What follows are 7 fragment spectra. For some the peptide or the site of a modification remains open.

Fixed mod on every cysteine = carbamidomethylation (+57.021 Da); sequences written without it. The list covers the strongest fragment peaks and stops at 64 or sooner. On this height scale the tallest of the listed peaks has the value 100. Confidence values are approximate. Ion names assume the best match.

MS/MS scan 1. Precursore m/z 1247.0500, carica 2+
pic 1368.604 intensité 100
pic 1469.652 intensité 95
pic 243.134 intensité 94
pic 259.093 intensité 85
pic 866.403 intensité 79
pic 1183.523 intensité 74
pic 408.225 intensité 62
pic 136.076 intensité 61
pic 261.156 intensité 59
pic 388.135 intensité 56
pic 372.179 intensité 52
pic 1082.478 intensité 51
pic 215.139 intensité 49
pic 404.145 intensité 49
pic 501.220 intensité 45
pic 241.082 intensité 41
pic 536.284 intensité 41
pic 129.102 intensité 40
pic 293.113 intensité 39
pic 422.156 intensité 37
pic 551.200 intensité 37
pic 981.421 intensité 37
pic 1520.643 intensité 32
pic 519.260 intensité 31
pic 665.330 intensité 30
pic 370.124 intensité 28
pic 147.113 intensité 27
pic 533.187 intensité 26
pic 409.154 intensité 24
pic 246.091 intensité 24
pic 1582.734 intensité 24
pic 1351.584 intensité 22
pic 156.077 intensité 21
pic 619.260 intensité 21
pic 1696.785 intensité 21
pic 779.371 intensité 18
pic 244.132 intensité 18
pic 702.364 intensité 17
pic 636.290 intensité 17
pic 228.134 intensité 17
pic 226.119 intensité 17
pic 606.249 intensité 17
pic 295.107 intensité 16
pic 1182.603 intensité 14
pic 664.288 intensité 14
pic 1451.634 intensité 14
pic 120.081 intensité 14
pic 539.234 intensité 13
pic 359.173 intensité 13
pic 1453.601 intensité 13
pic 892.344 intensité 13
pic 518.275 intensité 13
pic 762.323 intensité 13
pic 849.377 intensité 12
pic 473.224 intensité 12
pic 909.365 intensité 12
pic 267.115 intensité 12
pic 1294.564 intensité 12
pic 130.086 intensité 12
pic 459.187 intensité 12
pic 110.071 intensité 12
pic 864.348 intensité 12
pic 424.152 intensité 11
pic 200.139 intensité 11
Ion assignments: 147.113 -> y1+ +K, 261.156 -> y2+ +N, 408.225 -> y3+ +F, 536.284 -> y4+ +Q, 665.330 -> y5+ +E, 779.371 -> y6+ +N, 866.403 -> y7+ +S, 981.421 -> y8+ +D, 1082.478 -> y9+ +T, 1183.523 -> y10+ +T, 1368.604 -> y12+ +GQ, 1469.652 -> y13+ +T, 1582.734 -> y14+ +L, 1696.785 -> y15+ +N, 243.134 -> b2+ +IE, 372.179 -> b3+ +E, 501.220 -> b4+ +E, 664.288 -> b5+ +Y, 909.365 -> b7+ +MN, 129.102 -> y1-H2O+, 130.086 -> y1-NH3+, 244.132 -> y2-NH3+, 518.275 -> y4-H2O+, 519.260 -> y4-NH3+, 849.377 -> y7-NH3+, 1294.564 -> y11-NH3+, 1351.584 -> y12-NH3+, 1451.634 -> y13-H2O+, 892.344 -> b7-NH3+, 215.139 -> a2+, 473.224 -> a4+, 636.290 -> a5+, 200.139 -> internal NL-CO, 228.134 -> internal NL, 241.082 -> internal EE-H2O, 246.091 -> internal MN, 259.093 -> internal EE, 293.113 -> internal EY, 359.173 -> internal MNL, 370.124 -> internal EEE-H2O, 388.135 -> internal EEE, 404.145 -> internal EEY-H2O, 409.154 -> internal YMN, 422.156 -> internal EEY, 424.152 -> internal EYM, 459.187 -> internal SNEQ, 551.200 -> internal EEEY, 120.081 -> immonium F, 136.076 -> immonium Y
Possible sequences:
#1 IEEEYMNLTGQTTDSNEQFNK as its M+2 isotope [0.99]
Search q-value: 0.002

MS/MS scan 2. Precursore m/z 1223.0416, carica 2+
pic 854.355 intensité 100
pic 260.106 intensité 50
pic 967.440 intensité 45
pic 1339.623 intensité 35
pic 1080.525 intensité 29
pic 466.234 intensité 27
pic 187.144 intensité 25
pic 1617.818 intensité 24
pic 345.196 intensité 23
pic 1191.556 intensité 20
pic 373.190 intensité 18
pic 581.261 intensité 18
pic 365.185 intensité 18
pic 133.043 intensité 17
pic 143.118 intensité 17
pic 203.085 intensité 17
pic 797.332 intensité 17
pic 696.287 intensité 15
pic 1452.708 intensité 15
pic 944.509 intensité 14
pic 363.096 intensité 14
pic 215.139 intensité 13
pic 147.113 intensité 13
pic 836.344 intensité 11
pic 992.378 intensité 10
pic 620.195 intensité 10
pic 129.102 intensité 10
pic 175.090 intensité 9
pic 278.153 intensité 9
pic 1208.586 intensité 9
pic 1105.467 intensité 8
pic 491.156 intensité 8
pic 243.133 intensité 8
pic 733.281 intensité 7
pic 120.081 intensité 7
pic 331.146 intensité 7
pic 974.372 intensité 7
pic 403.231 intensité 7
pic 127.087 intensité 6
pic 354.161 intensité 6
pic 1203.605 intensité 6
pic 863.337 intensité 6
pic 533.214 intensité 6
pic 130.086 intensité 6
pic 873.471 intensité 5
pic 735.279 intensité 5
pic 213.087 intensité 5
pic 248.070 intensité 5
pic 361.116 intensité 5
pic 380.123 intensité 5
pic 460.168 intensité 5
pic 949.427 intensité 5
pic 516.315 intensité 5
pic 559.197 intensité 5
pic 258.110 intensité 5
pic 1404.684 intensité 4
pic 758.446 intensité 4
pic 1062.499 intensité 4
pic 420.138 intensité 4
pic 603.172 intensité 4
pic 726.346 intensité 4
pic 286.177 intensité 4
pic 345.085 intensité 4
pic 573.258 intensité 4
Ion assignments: 147.113 -> y1+ +K, 278.153 -> y2+ +M, 365.185 -> y3+ +S, 466.234 -> y4+ +T, 581.261 -> y5+ +D, 696.287 -> y6+ +D, 797.332 -> y7+ +T, 854.355 -> y8+ +G, 967.440 -> y9+ +I, 1080.525 -> y10+ +L, 1208.586 -> y11+ +Q, 1339.623 -> y12+ +M, 1452.708 -> y13+ +I, 203.085 -> b2+ +AM, 260.106 -> b3+ +G, 373.190 -> b4+ +I, 735.279 -> b7+ +CSD, 863.337 -> b8+ +Q, 992.378 -> b9+ +E, 1105.467 -> b10+ +I, 129.102 -> y1-H2O+, 130.086 -> y1-NH3+, 836.344 -> y8-H2O+, 949.427 -> y9-H2O+, 1191.556 -> y11-NH3+, 974.372 -> b9-H2O+, 175.090 -> a2+, 345.196 -> a4+, 215.139 -> internal EI-CO, 243.133 -> internal EI, 248.070 -> internal CS, 258.110 -> internal QE, 345.085 -> internal CSD-H2O, 363.096 -> internal CSD, 460.168 -> internal SDQE, 491.156 -> internal CSDQ, 133.043 -> immonium C(cam)
Possible sequences:
#1 AMGICSDQEIMQLIGTDDTSMK as its M+1 isotope [0.99]
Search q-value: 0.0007
Source protein: DNA-directed RNA polymerase subunit beta (LOC118266689, A0A2H1VAK1)
Position in protein: 242-263

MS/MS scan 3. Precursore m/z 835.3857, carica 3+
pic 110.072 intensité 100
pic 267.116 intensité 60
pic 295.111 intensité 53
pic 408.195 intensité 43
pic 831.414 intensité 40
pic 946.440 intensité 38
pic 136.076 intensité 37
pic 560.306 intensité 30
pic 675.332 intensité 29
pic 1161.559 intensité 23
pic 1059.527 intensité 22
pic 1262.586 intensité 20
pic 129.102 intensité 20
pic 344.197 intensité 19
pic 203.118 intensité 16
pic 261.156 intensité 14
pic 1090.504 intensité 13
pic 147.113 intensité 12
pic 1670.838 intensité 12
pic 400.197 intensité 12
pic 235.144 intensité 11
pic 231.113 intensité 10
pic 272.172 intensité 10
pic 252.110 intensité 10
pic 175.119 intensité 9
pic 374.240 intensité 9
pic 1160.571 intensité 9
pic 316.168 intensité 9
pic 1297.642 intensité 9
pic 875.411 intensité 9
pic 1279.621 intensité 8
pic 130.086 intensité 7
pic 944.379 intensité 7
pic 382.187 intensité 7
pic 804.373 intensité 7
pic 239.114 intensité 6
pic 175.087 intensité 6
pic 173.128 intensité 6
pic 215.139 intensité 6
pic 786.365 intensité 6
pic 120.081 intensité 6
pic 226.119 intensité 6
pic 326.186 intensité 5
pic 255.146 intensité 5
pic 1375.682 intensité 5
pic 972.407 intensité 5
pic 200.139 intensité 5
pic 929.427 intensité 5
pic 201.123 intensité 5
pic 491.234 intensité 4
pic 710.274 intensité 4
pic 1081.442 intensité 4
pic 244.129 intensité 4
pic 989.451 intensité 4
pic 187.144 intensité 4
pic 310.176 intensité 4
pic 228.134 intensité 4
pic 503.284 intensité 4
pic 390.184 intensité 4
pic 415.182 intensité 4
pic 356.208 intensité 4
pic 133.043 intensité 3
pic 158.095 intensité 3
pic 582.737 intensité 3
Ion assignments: 175.119 -> y1+ +R, 272.172 -> y2+ +P, 831.414 -> y8+, 946.440 -> y9+ +N[Deamidated], 1059.527 -> y10+ +L, 1160.571 -> y11+ +T, 1297.642 -> y12+ +H, 400.197 -> b3+ +YVH, 972.407 -> b8+, 158.095 -> y1-NH3+, 255.146 -> y2-NH3+, 1279.621 -> y12-H2O+, 382.187 -> b3-H2O+, 235.144 -> a2+, 110.072 -> immonium H, 133.043 -> immonium C(cam), 136.076 -> immonium Y
Possible sequences:
#1 YVHNDEVDYAHTLN[Deamidated]GTACAVPR as its M+1 isotope [0.50]

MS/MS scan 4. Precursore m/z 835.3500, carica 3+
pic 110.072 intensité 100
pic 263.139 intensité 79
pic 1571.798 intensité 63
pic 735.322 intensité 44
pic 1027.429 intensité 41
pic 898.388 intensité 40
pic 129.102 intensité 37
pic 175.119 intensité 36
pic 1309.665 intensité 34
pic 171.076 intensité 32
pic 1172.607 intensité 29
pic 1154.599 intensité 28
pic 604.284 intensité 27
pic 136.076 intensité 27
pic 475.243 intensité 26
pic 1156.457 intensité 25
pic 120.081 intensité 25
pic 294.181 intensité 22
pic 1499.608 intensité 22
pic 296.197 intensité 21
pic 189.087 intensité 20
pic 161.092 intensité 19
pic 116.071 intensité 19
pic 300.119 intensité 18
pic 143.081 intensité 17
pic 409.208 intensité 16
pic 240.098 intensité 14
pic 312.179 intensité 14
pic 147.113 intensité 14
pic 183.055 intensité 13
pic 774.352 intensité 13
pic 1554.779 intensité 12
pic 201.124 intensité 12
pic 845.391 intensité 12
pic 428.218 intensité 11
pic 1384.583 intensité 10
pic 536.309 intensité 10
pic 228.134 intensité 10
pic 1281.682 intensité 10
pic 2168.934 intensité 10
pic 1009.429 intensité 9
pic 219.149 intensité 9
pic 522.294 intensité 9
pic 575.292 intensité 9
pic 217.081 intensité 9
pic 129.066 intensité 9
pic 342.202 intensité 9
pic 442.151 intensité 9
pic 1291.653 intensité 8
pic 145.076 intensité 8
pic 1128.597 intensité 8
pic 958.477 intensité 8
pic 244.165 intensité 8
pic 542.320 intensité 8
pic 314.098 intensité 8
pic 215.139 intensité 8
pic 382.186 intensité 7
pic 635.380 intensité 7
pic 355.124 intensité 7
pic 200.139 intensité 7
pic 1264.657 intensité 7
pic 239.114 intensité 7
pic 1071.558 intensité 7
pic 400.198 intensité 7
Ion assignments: 175.119 -> y1+ +R, 312.179 -> y2+ +H, 475.243 -> y3+ +Y, 604.284 -> y4+ +E, 735.322 -> y5+ +M, 898.388 -> y6+ +Y, 1027.429 -> y7+ +E, 1384.583 -> y10+ +DLE, 1499.608 -> y11+ +D, 189.087 -> b2+ +ST, 171.076 -> b2-H2O+, 300.119 -> b3-H2O+, 161.092 -> a2+, 217.081 -> internal SE, 110.072 -> immonium H, 136.076 -> immonium Y
Possible sequences:
#1 STEQ[Deamidated]DSEVKDDLEEYMEYHR [0.85]

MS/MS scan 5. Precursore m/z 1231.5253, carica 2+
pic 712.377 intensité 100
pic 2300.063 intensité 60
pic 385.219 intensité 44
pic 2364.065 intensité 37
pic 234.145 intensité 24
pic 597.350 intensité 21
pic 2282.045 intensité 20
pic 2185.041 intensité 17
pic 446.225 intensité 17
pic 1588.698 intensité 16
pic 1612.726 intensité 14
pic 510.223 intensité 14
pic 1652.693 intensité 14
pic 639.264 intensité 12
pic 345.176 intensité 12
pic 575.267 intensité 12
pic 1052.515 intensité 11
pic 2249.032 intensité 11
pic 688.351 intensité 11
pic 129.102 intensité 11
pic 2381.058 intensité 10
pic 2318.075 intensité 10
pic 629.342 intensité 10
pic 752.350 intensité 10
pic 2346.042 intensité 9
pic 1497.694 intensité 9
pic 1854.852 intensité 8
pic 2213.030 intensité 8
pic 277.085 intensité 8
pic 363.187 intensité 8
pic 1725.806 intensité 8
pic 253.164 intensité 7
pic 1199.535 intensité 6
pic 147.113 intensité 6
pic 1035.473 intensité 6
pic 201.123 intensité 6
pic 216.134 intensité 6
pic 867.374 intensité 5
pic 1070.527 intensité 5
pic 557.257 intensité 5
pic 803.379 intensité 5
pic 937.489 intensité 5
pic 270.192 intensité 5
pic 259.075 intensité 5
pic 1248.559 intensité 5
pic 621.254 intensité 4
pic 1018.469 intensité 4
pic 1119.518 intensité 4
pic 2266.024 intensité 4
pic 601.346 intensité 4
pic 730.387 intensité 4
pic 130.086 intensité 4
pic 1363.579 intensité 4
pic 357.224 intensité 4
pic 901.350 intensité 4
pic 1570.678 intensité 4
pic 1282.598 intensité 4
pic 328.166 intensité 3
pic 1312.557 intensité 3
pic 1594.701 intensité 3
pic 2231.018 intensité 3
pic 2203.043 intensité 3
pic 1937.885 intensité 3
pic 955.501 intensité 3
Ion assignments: 147.113 -> y1+ +K, 234.145 -> y2+ +S, 363.187 -> y3+ +E, 510.223 -> y4+ +M[Oxidation], 639.264 -> y5+ +E, 752.350 -> y6+ +I, 867.374 -> y7+ +D, 1312.557 -> y11+, 1652.693 -> y14+ +PQD, 385.219 -> b3+ +DIR, 629.342 -> b5+ +PF, 1035.473 -> b8+ +T[Phospho]PQ, 129.102 -> y1-H2O+, 130.086 -> y1-NH3+, 216.134 -> y2-H2O+, 345.176 -> y3-H2O+, 446.225 -> y4-CH4SO+, 575.267 -> y5-CH4SO+, 621.254 -> y5-H2O+, 688.351 -> y6-CH4SO+, 803.379 -> y7-CH4SO+, 1018.469 -> y9-CH4SO+, 1119.518 -> y10-CH4SO+, 1248.559 -> y11-CH4SO+, 1363.579 -> y12-CH4SO+, 1588.698 -> y14-CH4SO+, 2249.032 -> y19-H3PO4+, 712.377 -> b6-H3PO4+, 937.489 -> b8-H3PO4+, 1052.515 -> b9-H3PO4+, 1282.598 -> b11-H3PO4+, 1497.694 -> b13-H3PO4+, 1612.726 -> b14-H3PO4+, 1725.806 -> b15-H3PO4+, 1854.852 -> b16-H3PO4+, 201.123 -> a2+, 357.224 -> a3+, 601.346 -> a5+, 259.075 -> internal EM[Oxidation]-H2O, 270.192 -> internal IR, 277.085 -> internal EM[Oxidation]
Possible sequences:
#1 DIRPFT[Phospho]PQDETSQDIEM[Oxidation]ESK [0.90]
#2 DIRPFTPQDET[Phospho]SQDIEM[Oxidation]ESK [0.05]
The peaks do not settle the modification site.
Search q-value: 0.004
Source protein: Mediator of DNA damage checkpoint protein 1 (LOC118266838, A0A9R0E560)
Position in protein: 894-913

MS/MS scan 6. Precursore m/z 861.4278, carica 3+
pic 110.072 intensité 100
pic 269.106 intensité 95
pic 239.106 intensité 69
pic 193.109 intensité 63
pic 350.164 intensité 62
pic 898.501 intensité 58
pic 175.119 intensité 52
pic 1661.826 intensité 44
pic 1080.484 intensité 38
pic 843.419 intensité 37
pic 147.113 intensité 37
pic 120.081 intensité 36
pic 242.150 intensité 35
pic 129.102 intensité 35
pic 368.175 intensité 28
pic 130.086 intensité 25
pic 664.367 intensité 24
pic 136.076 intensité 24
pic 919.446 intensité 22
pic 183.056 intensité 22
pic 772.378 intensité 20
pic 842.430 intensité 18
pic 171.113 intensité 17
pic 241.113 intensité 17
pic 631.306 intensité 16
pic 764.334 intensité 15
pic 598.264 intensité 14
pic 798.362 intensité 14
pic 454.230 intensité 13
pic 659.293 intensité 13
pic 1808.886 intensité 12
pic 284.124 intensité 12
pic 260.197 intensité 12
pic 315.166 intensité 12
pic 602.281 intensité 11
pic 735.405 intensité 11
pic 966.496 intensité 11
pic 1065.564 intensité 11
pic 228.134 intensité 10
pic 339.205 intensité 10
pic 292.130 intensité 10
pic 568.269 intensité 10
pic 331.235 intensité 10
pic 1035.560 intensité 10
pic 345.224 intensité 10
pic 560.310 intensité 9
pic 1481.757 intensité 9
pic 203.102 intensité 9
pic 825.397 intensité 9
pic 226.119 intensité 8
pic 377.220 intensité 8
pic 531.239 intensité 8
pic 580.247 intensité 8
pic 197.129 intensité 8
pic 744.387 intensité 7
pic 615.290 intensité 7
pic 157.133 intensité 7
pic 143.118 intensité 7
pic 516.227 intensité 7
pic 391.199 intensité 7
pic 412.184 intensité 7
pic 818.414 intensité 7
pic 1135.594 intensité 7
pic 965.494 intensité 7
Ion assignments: 147.113 -> y1+ +K, 260.197 -> y2+ +I, 331.235 -> y3+ +A, 560.310 -> y5+ +ND, 898.501 -> y8+ +PQL, 1035.560 -> y9+ +H, 1661.826 -> y15+, 1808.886 -> y16+ +F, 269.106 -> b2+ +HM, 368.175 -> b3+ +V, 531.239 -> b4+ +Y, 602.281 -> b5+ +A, 659.293 -> b6+ +G, 772.378 -> b7+ +I, 919.446 -> b8+ +F, 129.102 -> y1-H2O+, 130.086 -> y1-NH3+, 350.164 -> b3-H2O+, 241.113 -> a2+, 631.306 -> a6+, 744.387 -> a7+, 143.118 -> internal GI-CO, 171.113 -> internal GI, 226.119 -> internal PQ, 228.134 -> internal LN, 242.150 -> internal QL, 284.124 -> internal PAD, 292.130 -> internal YAG, 339.205 -> internal PQL, 391.199 -> internal VYAG, 412.184 -> internal PADQ, 568.269 -> internal PQLND, 110.072 -> immonium H, 120.081 -> immonium F, 136.076 -> immonium Y
Possible sequences:
#1 HMVYAGIFPADQSQHPQLNDAIK as its M+2 isotope [0.99]
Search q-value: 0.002

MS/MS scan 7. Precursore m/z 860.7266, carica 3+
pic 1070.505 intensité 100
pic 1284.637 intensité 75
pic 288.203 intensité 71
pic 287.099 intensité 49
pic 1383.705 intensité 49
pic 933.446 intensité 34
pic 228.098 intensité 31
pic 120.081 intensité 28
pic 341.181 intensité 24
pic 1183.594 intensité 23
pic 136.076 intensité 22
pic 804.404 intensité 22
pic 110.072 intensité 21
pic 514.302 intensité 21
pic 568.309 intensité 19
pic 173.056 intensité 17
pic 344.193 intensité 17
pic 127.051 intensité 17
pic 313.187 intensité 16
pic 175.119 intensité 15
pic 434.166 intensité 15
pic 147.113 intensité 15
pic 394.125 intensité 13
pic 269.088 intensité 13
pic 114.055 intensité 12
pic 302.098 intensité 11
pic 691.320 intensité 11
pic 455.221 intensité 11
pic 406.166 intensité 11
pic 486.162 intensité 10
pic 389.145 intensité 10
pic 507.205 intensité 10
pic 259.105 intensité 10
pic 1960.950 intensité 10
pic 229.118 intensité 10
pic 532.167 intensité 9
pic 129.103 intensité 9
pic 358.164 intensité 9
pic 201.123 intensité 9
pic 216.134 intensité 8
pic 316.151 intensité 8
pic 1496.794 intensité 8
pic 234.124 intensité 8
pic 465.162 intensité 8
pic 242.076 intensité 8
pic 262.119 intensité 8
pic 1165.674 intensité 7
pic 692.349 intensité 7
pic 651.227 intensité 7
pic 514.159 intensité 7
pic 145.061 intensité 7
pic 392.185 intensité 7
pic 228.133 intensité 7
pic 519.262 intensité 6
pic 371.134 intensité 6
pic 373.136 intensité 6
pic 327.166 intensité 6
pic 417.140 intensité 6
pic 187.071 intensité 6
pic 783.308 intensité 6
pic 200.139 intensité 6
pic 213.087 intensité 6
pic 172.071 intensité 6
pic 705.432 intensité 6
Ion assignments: 175.119 -> y1+ +R, 288.203 -> y2+ +L, 691.320 -> y5+ +CQD, 804.404 -> y6+ +I, 933.446 -> y7+ +E, 1070.505 -> y8+ +H, 1183.594 -> y9+ +I, 1284.637 -> y10+ +T, 1383.705 -> y11+ +V, 1496.794 -> y12+ +I, 1960.950 -> y16+, 173.056 -> b2+ +N[Deamidated]G, 287.099 -> b3+ +N, 434.166 -> b4+ +F, 269.088 -> b3-H2O+, 417.140 -> b4-NH3+, 532.167 -> b5-NH3+, 145.061 -> a2+, 259.105 -> a3+, 172.071 -> internal GN, 187.071 -> internal DA, 201.123 -> internal VT, 229.118 -> internal DL, 234.124 -> internal NF-CO, 262.119 -> internal NF, 302.098 -> internal ADD, 373.136 -> internal DAAD, 392.185 -> internal DYI, 394.125 -> internal DDY, 465.162 -> internal ADDY, 507.205 -> internal DDYI, 110.072 -> immonium H, 120.081 -> immonium F, 136.076 -> immonium Y
Possible sequences:
#1 N[Deamidated]GNFDAADDYIVTIHEICQDLR [0.55]
#2 NGN[Deamidated]FDAADDYIVTIHEICQDLR [0.35]
The peaks do not settle the modification site.
Source protein: Uncharacterized protein LOC118278450 (LOC118278450, A0A9R0F512)
Position in protein: 246-267

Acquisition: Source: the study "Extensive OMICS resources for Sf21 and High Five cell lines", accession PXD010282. The study's record names Spodoptera frugiperda and Trichoplusia ni. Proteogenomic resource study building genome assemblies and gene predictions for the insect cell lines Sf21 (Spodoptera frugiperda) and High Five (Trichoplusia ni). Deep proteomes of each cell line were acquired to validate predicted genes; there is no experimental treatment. Proteins were proteolysed with trypsin. Multiply charged fragments may be listed at their singly charged m/z, since the data were charge-deconvoluted.